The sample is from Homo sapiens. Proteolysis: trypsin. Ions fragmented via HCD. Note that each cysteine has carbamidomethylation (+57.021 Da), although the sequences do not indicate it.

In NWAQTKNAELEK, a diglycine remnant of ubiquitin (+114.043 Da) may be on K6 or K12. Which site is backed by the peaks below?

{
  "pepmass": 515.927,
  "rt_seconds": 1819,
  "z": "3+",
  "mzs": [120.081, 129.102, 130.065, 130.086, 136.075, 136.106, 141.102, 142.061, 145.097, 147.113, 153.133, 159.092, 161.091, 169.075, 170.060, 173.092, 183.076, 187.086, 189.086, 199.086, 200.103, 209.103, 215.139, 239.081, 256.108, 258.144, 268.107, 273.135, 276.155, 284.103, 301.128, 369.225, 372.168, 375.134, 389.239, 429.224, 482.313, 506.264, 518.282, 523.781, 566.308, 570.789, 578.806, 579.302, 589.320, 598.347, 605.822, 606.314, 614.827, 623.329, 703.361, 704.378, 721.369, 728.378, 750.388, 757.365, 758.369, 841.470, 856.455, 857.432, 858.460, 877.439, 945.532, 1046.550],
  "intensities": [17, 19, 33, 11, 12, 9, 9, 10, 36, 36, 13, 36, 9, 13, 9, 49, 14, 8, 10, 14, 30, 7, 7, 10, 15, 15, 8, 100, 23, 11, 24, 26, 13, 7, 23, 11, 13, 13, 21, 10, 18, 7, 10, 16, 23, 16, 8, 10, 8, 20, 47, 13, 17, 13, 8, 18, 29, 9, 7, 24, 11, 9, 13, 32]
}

The evidence from y1 at 147.113, y3 at 389.239 and y5 at 589.320 fits K6 and not K12. The peptide is NWAQTK[GG]NAELEK; the site is K6.

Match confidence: 99%
Peak annotations: {"147.113": "y1", "276.155": "y2", "389.239": "y3", "518.282": "y4", "589.320": "y5", "703.361": "y6", "1046.550": "y8", "523.781": "y8²⁺", "623.329": "y10²⁺", "301.128": "b2", "372.168": "b3", "129.102": "y1-H2O", "130.086": "y1-NH3", "258.144": "y2-H2O", "130.065": "y2-NH3²⁺", "578.806": "y9-H2O²⁺", "579.302": "y9-NH3²⁺", "284.103": "b2-NH3", "273.135": "a2", "200.103": "int. AQ", "159.092": "imm(W)"}